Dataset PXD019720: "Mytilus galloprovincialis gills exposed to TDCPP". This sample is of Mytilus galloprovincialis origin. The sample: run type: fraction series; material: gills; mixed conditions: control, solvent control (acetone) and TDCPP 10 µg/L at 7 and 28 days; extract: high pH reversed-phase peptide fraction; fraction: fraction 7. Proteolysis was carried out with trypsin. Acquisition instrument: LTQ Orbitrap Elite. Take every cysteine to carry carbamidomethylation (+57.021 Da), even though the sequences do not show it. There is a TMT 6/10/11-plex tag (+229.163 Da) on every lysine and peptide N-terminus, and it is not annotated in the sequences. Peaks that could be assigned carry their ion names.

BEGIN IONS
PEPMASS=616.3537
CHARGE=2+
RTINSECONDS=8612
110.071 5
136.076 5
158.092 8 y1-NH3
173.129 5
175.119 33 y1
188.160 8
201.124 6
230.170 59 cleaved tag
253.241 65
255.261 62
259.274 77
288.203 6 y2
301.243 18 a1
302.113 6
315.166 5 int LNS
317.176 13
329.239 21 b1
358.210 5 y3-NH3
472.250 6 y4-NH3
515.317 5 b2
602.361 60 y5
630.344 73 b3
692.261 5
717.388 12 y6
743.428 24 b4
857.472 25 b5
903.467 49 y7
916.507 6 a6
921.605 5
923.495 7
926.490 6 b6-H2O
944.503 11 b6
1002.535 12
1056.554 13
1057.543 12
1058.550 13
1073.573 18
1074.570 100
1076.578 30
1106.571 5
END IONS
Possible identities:
* VWDLNSLR	confident
Modifications: only the fixed ones | Formula: C53[13C]4H91N14[15N]O15 | Intensity explained: 48% | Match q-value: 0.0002 | Measured neutral mass: 1230.693 Da | Order not shown by the fragments: none